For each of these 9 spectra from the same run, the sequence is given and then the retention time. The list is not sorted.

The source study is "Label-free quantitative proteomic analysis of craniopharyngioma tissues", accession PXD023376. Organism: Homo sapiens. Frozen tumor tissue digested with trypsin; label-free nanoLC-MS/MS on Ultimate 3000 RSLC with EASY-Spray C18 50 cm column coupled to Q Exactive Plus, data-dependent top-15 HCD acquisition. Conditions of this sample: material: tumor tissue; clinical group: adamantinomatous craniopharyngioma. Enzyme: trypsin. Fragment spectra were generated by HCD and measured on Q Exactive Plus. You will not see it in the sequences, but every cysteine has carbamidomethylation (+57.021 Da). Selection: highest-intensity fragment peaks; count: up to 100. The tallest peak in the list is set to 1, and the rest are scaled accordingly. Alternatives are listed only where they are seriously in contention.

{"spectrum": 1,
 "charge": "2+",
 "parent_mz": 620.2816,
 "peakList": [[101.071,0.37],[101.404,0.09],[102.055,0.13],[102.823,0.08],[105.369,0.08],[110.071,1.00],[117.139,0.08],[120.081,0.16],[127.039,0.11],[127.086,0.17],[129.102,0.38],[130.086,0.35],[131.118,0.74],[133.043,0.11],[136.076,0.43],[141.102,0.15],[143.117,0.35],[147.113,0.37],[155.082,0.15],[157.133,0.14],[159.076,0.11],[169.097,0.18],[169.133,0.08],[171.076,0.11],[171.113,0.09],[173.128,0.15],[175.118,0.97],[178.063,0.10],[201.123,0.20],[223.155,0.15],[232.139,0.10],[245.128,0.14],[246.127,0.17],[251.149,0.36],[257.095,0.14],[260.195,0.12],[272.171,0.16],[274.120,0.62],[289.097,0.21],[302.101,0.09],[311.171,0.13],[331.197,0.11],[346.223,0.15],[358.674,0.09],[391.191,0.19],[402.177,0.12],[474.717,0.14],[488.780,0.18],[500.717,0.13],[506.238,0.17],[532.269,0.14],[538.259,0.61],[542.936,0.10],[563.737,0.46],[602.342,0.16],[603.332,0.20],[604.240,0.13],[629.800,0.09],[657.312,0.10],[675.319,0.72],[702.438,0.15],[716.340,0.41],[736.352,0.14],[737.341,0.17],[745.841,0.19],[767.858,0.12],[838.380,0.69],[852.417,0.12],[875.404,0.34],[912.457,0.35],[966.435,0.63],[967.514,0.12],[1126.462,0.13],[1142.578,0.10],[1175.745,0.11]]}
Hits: {"LCQYHFSER": "almost certain"}
Fragment matches: 101.071 = Imm-Q | 102.055 = Imm-E | 110.071 = Imm-H | 120.081 = Imm-F | 133.043 = Imm-C(cam) | 136.076 = Imm-Y | 175.118 = y1 | 246.127 = a2 | 274.120 = b2 | 289.097 = internal CQ | 391.191 = y3 | 402.177 = b3 | 474.717 = y7-H2O++ | 538.259 = y4 | 563.737 = y8++ | 657.312 = y5-H2O | 675.319 = y5 | 838.380 = y6 | 966.435 = y7 | 1126.462 = y8
Recorded at 28.2 min

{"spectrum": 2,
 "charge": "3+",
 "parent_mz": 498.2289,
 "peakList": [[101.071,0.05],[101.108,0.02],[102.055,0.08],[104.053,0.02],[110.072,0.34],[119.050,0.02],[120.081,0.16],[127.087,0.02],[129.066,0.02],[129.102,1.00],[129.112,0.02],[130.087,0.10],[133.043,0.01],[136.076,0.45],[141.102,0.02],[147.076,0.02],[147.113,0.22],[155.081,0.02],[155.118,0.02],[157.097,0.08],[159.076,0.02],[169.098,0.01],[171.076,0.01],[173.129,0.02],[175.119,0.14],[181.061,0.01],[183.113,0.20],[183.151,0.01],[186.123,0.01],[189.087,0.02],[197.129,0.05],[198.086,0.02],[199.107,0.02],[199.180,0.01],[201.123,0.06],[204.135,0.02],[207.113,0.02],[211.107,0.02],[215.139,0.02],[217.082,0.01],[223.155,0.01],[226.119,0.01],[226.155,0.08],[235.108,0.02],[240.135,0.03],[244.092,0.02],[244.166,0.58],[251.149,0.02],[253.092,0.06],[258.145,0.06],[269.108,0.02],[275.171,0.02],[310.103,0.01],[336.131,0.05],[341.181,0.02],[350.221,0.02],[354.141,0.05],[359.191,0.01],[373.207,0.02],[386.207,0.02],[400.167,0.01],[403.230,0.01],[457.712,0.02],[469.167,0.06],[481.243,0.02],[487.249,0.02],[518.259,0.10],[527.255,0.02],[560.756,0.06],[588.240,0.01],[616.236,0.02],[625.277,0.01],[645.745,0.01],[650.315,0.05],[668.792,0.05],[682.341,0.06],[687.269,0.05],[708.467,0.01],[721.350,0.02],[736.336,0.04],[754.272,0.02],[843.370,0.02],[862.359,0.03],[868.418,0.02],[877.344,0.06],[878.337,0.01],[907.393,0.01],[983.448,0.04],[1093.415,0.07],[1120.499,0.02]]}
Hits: {"GVSEHDFAYQDPK": "almost certain"}
Fragment matches: 101.071 = Imm-Q | 101.108 = Imm-K | 102.055 = Imm-E | 110.072 = Imm-H | 120.081 = Imm-F | 129.102 = a2 | 130.087 = y1-NH3 | 136.076 = Imm-Y | 147.113 = y1 | 157.097 = b2 | 189.087 = internal SE-CO | 207.113 = internal AY-CO | 217.082 = internal SE | 226.119 = b3-H2O | 226.155 = y2-H2O | 235.108 = internal AY | 244.092 = internal QD | 244.166 = y2 | 253.092 = internal HD | 336.131 = internal SEH-H2O | 341.181 = y3-H2O | 354.141 = internal SEH | 359.191 = y3 | 469.167 = internal SEHD | 487.249 = y4 | 560.756 = y9++ | 625.277 = y10++ | 650.315 = y5 | 668.792 = y11++ | 721.350 = y6 | 843.370 = b8 | 868.418 = y7 | 983.448 = y8 | 1120.499 = y9
Recorded at 31.2 min

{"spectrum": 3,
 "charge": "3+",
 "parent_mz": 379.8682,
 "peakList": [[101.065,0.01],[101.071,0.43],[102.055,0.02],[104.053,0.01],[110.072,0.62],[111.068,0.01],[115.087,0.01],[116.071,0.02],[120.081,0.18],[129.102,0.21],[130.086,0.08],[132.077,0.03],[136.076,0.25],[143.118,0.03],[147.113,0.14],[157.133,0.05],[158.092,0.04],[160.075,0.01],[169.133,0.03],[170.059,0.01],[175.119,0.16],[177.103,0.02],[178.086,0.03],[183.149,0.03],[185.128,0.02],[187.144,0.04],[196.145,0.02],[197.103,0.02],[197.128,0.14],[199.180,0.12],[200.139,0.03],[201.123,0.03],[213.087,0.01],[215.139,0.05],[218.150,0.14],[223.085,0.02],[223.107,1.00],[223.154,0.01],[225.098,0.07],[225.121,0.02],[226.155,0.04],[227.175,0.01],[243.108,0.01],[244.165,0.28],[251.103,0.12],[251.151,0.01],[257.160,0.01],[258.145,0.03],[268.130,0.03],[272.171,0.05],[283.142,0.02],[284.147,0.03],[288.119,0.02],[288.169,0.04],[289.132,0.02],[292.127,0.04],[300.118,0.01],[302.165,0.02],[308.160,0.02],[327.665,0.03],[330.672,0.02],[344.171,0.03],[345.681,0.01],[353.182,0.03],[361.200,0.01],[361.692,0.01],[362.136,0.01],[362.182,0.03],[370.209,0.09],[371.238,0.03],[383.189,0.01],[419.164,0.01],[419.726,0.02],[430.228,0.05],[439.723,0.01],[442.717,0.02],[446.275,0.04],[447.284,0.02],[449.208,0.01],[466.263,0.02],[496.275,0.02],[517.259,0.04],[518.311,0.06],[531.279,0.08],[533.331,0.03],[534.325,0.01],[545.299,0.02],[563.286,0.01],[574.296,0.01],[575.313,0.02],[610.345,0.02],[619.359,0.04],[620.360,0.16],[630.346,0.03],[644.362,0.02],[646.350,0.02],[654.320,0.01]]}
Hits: {"QLEIHSPDAK": "almost certain"}
Fragment matches: 101.065 = y2-NH3++ | 101.071 = a1 | 102.055 = Imm-E | 110.072 = Imm-H | 129.102 = y1-H2O | 130.086 = y1-NH3 | 147.113 = y1 | 200.139 = y2-H2O | 201.123 = y2-NH3 | 218.150 = y2 | 225.121 = b2-NH3 | 300.118 = internal SPD | 302.165 = b5-H2O++ | 327.665 = y6++ | 345.681 = b6-H2O++ | 353.182 = b3-H2O | 430.228 = y4 | 439.723 = y8-H2O++ | 466.263 = b4-H2O | 517.259 = y5 | 654.320 = y6
Recorded at 27.2 min

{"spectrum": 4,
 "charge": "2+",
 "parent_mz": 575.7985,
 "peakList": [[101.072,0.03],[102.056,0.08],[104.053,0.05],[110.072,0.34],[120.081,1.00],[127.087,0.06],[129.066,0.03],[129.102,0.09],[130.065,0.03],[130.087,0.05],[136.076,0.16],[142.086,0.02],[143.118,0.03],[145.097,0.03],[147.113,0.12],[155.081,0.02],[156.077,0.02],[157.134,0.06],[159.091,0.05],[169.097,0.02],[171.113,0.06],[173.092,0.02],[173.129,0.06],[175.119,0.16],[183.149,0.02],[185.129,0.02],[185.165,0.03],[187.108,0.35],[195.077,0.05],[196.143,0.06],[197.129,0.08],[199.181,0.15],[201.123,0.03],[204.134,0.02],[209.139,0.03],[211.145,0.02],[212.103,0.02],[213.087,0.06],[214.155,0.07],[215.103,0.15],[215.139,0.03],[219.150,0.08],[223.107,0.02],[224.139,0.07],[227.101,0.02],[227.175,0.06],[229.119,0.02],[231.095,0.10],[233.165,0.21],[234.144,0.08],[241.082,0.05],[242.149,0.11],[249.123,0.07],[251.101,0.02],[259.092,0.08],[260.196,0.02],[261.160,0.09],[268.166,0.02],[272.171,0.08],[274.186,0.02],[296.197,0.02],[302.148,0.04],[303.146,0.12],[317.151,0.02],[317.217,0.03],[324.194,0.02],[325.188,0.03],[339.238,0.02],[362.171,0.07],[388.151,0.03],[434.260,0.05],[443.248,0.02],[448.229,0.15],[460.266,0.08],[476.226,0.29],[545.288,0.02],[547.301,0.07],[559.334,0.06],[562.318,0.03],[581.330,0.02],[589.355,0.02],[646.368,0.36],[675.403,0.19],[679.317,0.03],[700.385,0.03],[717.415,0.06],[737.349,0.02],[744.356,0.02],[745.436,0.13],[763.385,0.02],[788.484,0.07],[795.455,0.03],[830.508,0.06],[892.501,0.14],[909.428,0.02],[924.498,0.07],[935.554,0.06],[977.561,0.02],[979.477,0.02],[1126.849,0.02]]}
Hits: {"EEFVSVWVR": "almost certain"}
Fragment matches: 102.056 = a1 | 120.081 = Imm-F | 159.091 = Imm-W | 175.119 = y1 | 231.095 = a2 | 241.082 = b2-H2O | 259.092 = b2 | 274.186 = y2 | 388.151 = b3-H2O | 460.266 = y3 | 559.334 = y4 | 646.368 = y5 | 745.436 = y6 | 892.501 = y7
Likely also present: DVFIIQTVSK (2+, m/z 575.33): 147.113 = y1 | 215.103 = b2 | 234.144 = y2 | 362.171 = b3 | 434.260 = y4 | 562.318 = y5 | 675.403 = y6 | 788.484 = y7 | 935.554 = y8
Recorded at 111.3 min

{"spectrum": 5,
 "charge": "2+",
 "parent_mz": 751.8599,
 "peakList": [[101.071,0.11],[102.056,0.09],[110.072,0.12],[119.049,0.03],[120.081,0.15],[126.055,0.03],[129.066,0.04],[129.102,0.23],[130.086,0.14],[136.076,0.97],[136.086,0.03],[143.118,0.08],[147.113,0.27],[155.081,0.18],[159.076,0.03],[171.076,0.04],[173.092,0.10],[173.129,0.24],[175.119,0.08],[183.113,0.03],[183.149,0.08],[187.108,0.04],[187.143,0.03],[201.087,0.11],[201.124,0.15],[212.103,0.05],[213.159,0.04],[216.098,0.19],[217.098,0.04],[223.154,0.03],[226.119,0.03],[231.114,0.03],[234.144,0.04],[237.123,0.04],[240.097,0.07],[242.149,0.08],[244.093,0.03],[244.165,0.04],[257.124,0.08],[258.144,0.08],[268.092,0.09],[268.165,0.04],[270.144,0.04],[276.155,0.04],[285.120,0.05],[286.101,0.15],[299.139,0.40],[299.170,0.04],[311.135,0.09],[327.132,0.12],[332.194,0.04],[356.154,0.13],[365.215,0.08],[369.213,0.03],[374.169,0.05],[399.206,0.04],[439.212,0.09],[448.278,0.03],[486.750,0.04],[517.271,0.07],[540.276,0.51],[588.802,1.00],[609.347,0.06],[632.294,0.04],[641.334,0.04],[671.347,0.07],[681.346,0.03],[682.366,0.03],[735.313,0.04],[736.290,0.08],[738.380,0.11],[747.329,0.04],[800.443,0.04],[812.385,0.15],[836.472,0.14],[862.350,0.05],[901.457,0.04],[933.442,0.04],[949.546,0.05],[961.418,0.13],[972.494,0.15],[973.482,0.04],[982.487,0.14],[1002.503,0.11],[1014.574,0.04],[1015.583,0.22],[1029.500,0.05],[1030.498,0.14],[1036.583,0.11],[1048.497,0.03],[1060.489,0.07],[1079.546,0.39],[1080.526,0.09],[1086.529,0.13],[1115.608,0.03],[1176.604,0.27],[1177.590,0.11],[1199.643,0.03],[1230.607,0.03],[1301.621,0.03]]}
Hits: {"YYPPGIMLEYEK": "highly likely"}
Fragment matches: 102.056 = Imm-E | 129.102 = y1-H2O | 130.086 = y1-NH3 | 136.076 = Imm-Y | 147.113 = y1 | 155.081 = internal PG | 258.144 = y2-H2O | 268.165 = internal PGI | 276.155 = y2 | 299.139 = a2 | 327.132 = b2 | 365.215 = internal PPGI | 399.206 = internal PGIM | 439.212 = y3 | 540.276 = y9++ | 588.802 = y10++ | 609.347 = internal PPGIML | 641.334 = internal PGIMLE | 681.346 = y5 | 812.385 = y6 | 982.487 = y8 | 1079.546 = y9 | 1176.604 = y10
Recorded at 112.7 min

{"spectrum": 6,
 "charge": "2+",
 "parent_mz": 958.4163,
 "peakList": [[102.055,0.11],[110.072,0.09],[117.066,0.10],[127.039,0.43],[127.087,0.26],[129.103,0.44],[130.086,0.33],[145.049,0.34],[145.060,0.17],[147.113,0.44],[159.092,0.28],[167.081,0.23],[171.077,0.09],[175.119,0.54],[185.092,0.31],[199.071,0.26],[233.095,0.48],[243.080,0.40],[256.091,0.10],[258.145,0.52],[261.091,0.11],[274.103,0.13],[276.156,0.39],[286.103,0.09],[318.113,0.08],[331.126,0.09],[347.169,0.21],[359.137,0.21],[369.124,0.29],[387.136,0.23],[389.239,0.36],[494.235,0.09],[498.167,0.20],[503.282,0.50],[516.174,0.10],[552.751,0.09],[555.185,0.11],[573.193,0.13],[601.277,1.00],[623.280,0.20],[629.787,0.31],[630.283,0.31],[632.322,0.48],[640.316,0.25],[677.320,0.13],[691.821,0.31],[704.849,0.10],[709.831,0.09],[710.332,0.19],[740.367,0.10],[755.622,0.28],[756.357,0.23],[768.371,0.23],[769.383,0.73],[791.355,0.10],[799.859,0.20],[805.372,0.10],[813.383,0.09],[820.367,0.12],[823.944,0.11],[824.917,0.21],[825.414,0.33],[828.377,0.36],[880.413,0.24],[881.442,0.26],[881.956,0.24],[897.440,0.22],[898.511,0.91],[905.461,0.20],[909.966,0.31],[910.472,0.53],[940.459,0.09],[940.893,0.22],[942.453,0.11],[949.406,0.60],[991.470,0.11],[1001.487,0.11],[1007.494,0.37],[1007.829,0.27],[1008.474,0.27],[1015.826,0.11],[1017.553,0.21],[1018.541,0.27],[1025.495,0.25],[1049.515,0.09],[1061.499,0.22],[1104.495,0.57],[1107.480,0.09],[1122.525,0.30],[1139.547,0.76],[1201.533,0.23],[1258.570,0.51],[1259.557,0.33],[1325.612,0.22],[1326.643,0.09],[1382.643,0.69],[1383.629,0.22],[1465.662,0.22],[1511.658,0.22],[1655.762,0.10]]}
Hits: {"EMGSEGWNQQHENLEK": "almost certain"}
Fragment matches: 102.055 = a1 | 110.072 = Imm-H | 117.066 = internal GS-CO | 129.103 = y1-H2O | 130.086 = y1-NH3 | 145.060 = internal GS | 147.113 = y1 | 159.092 = Imm-W | 233.095 = a2 | 243.080 = b2-H2O | 256.091 = internal GSE-H2O | 258.145 = y2-H2O | 261.091 = b2 | 274.103 = internal GSE | 276.156 = y2 | 318.113 = b3 | 331.126 = internal GSEG | 387.136 = b4-H2O | 389.239 = y3 | 494.235 = internal HENL | 503.282 = y4 | 516.174 = b5-H2O | 573.193 = b6-H2O | 632.322 = y5 | 691.821 = y11++ | 756.357 = y12++ | 769.383 = y6 | 791.355 = y13-NH3++ | 799.859 = y13++ | 828.377 = y14++ | 880.413 = y7-NH3 | 897.440 = y7 | 949.406 = p-H2O++ | 1007.494 = y8-H2O | 1008.474 = y8-NH3 | 1025.495 = y8 | 1122.525 = y9-NH3 | 1139.547 = y9 | 1325.612 = y10 | 1382.643 = y11 | 1511.658 = y12 | 1655.762 = y14
Recorded at 31.6 min

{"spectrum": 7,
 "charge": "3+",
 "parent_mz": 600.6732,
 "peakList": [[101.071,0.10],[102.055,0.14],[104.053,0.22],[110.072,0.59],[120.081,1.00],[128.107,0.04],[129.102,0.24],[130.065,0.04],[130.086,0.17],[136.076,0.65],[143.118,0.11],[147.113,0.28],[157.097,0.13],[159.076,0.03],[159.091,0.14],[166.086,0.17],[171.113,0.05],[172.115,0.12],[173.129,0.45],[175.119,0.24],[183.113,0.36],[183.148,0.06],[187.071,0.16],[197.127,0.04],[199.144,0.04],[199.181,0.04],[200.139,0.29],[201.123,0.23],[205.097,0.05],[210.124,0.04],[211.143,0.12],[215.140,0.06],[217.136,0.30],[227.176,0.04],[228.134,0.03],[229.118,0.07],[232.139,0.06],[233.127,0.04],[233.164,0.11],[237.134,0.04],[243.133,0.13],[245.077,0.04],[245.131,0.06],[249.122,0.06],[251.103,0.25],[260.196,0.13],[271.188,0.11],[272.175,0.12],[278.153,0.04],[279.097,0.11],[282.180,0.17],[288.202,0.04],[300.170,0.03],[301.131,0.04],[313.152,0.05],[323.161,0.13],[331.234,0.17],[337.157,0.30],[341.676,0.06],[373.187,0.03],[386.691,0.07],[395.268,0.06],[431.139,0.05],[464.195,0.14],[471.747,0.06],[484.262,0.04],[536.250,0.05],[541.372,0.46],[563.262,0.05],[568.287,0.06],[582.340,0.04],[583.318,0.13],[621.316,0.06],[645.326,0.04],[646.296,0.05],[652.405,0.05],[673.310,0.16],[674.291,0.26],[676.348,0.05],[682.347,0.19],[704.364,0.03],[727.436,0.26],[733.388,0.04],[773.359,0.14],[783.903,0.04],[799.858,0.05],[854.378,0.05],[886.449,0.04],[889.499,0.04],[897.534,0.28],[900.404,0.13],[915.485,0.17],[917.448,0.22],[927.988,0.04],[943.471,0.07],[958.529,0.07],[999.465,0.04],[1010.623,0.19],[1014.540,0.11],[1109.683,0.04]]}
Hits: {"QVYYHVLGLGEPLALK": "almost certain"}
Fragment matches: 101.071 = a1 | 102.055 = Imm-E | 110.072 = Imm-H | 129.102 = y1-H2O | 130.086 = y1-NH3 | 136.076 = Imm-Y | 147.113 = y1 | 200.139 = a2 | 210.124 = b2-H2O | 228.134 = b2 | 260.196 = y2 | 271.188 = y5++ | 282.180 = internal PLA | 331.234 = y3 | 337.157 = b5-H2O++ | 373.187 = b3-H2O | 386.691 = b6-H2O++ | 395.268 = internal PLAL | 464.195 = internal YYH | 471.747 = b8-H2O++ | 536.250 = b4-H2O | 541.372 = y5 | 563.262 = internal VYYH | 621.316 = b11-H2O++ | 652.405 = y6-H2O | 673.310 = b5-H2O | 674.291 = b5-NH3 | 727.436 = y7 | 773.359 = b6-NH3 | 886.449 = b7-NH3 | 897.534 = y9 | 943.471 = b8-NH3 | 1010.623 = y10 | 1109.683 = y11
Recorded at 127.7 min

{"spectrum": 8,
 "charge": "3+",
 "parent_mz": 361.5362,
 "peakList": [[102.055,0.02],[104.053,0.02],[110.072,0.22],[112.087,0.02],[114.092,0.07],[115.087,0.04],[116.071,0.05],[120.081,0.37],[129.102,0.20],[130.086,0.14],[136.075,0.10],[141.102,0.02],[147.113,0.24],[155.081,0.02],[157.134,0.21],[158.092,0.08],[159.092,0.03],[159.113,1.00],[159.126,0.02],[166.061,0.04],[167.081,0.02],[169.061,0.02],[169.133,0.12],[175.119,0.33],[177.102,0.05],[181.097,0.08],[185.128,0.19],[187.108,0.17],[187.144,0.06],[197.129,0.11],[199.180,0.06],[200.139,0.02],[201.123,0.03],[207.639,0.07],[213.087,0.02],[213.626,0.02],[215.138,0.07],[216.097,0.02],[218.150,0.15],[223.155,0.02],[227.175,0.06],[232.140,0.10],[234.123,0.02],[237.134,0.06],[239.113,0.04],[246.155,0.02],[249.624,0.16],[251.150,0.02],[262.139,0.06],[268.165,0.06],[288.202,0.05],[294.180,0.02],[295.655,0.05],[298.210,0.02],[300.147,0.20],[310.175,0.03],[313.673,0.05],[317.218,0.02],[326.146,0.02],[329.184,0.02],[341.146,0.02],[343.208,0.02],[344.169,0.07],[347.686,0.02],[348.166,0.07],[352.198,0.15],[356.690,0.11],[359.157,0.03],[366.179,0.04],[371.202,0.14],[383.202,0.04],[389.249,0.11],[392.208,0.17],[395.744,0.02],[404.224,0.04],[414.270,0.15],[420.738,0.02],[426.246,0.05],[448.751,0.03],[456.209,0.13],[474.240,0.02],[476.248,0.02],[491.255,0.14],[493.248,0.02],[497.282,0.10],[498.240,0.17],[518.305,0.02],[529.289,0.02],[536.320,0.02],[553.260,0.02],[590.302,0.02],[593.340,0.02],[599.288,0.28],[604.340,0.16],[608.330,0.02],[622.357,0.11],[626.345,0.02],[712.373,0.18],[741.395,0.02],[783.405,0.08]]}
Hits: {"SVLALTHEGR": "almost certain"}
Fragment matches: 102.055 = Imm-E | 110.072 = Imm-H | 112.087 = Imm-R-NH3 | 157.134 = internal LA-CO | 158.092 = y1-NH3 | 159.113 = a2 | 175.119 = y1 | 181.097 = y3++ | 185.128 = internal LA | 187.108 = b2 | 187.144 = internal LT-CO | 197.129 = internal LT-H2O | 215.138 = internal LT | 232.140 = y2 | 239.113 = internal TH | 249.624 = y4++ | 298.210 = internal LAL | 300.147 = y5++ | 347.686 = y6-H2O++ | 352.198 = internal LTH | 356.690 = y6++ | 383.202 = y7-H2O++ | 392.208 = y7++ | 448.751 = y8++ | 498.240 = y4 | 599.288 = y5 | 712.373 = y6 | 783.405 = y7
Recorded at 32.7 min

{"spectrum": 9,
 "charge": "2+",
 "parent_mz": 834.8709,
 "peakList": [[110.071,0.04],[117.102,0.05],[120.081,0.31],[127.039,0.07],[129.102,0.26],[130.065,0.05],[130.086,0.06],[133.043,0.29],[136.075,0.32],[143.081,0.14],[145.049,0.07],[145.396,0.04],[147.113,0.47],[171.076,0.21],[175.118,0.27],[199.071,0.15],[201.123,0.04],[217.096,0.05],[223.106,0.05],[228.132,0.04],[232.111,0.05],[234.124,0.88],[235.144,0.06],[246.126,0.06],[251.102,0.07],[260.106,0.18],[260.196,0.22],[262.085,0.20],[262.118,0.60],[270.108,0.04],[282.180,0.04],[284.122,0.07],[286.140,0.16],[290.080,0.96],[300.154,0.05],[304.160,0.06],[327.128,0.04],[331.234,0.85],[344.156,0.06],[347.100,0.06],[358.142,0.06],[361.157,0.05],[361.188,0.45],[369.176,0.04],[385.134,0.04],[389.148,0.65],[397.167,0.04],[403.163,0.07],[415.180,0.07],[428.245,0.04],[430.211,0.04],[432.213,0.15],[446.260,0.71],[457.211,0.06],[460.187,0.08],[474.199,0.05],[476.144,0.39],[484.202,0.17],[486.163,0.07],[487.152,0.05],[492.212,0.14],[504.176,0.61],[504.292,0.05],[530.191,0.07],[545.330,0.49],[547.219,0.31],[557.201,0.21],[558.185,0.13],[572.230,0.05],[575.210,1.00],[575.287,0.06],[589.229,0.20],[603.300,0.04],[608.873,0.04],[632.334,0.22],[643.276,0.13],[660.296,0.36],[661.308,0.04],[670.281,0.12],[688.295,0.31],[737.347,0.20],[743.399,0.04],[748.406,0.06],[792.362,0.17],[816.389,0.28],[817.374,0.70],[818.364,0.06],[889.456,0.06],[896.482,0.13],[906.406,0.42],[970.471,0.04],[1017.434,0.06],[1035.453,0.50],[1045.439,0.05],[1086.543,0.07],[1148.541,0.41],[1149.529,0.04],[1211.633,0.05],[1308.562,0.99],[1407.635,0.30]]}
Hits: {"NFVCLENCSLQER": "highly likely"}
Fragment matches: 120.081 = Imm-F | 133.043 = Imm-C(cam) | 175.118 = y1 | 234.124 = a2 | 262.118 = b2 | 304.160 = y2 | 344.156 = b3-NH3 | 361.188 = b3 | 403.163 = internal CLE | 432.213 = y3 | 632.334 = y5 | 792.362 = y6 | 906.406 = y7 | 1017.434 = y8-H2O | 1035.453 = y8 | 1148.541 = y9 | 1308.562 = y10 | 1407.635 = y11
Recorded at 77.1 min